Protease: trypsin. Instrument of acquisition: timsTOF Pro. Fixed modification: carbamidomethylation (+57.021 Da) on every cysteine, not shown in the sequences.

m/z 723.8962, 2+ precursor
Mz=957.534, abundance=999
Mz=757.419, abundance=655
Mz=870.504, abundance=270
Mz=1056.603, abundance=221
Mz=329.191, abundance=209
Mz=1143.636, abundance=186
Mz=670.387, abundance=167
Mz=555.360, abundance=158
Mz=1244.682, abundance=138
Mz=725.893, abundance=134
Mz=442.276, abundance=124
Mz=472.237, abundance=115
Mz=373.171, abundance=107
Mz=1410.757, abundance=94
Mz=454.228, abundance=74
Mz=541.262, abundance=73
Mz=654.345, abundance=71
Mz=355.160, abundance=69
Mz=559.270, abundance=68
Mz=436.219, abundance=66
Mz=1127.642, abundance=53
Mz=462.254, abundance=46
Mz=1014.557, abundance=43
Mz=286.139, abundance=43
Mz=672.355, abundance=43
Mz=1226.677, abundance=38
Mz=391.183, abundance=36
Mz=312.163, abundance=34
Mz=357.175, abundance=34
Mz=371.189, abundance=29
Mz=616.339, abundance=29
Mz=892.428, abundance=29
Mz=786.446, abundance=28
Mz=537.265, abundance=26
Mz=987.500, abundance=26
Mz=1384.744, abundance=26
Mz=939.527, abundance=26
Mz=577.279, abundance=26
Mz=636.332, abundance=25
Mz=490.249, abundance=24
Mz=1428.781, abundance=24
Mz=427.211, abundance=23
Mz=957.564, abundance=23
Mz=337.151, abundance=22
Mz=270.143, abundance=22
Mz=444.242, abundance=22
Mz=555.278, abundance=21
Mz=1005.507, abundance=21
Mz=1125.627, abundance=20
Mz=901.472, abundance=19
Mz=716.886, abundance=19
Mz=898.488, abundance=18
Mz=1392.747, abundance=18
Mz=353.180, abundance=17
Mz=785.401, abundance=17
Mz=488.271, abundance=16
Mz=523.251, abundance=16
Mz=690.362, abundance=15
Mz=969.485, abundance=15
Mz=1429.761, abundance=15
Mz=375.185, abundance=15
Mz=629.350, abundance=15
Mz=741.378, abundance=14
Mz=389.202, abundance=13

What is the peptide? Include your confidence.
TTTSVSISDLLPGR, 0.99

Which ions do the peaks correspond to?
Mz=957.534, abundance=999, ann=y9
Mz=757.419, abundance=655, ann=y7
Mz=870.504, abundance=270, ann=y8
Mz=1056.603, abundance=221, ann=y10
Mz=329.191, abundance=209, ann=y3
Mz=1143.636, abundance=186, ann=y11
Mz=670.387, abundance=167, ann=y6
Mz=555.360, abundance=158, ann=y5
Mz=1244.682, abundance=138, ann=y12
Mz=725.893, abundance=134, ann=n/a
Mz=442.276, abundance=124, ann=y4
Mz=472.237, abundance=115, ann=b5-H2O
Mz=373.171, abundance=107, ann=b4-H2O
Mz=1410.757, abundance=94, ann=n/a
Mz=454.228, abundance=74, ann=n/a
Mz=541.262, abundance=73, ann=n/a
Mz=654.345, abundance=71, ann=n/a
Mz=355.160, abundance=69, ann=n/a
Mz=559.270, abundance=68, ann=b6-H2O
Mz=436.219, abundance=66, ann=n/a
Mz=1127.642, abundance=53, ann=n/a
Mz=462.254, abundance=46, ann=a5
Mz=1014.557, abundance=43, ann=n/a
Mz=286.139, abundance=43, ann=b3-H2O
Mz=672.355, abundance=43, ann=b7-H2O
Mz=1226.677, abundance=38, ann=y12-H2O
Mz=391.183, abundance=36, ann=b4
Mz=312.163, abundance=34, ann=y3-NH3
Mz=357.175, abundance=34, ann=n/a
Mz=371.189, abundance=29, ann=n/a
Mz=616.339, abundance=29, ann=n/a
Mz=892.428, abundance=29, ann=b9
Mz=786.446, abundance=28, ann=n/a
Mz=537.265, abundance=26, ann=n/a
Mz=987.500, abundance=26, ann=b10-H2O
Mz=1384.744, abundance=26, ann=n/a
Mz=939.527, abundance=26, ann=y9-H2O
Mz=577.279, abundance=26, ann=b6
Mz=636.332, abundance=25, ann=n/a
Mz=490.249, abundance=24, ann=b5
Mz=1428.781, abundance=24, ann=n/a
Mz=427.211, abundance=23, ann=n/a
Mz=957.564, abundance=23, ann=n/a
Mz=337.151, abundance=22, ann=n/a
Mz=270.143, abundance=22, ann=n/a
Mz=444.242, abundance=22, ann=n/a
Mz=555.278, abundance=21, ann=n/a
Mz=1005.507, abundance=21, ann=b10
Mz=1125.627, abundance=20, ann=y11-H2O
Mz=901.472, abundance=19, ann=n/a
Mz=716.886, abundance=19, ann=n/a
Mz=898.488, abundance=18, ann=n/a
Mz=1392.747, abundance=18, ann=n/a
Mz=353.180, abundance=17, ann=n/a
Mz=785.401, abundance=17, ann=n/a
Mz=488.271, abundance=16, ann=n/a
Mz=523.251, abundance=16, ann=n/a
Mz=690.362, abundance=15, ann=b7
Mz=969.485, abundance=15, ann=n/a
Mz=1429.761, abundance=15, ann=n/a
Mz=375.185, abundance=15, ann=internal-TSVS
Mz=629.350, abundance=15, ann=n/a
Mz=741.378, abundance=14, ann=n/a
Mz=389.202, abundance=13, ann=internal-TTSV

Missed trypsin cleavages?
None present.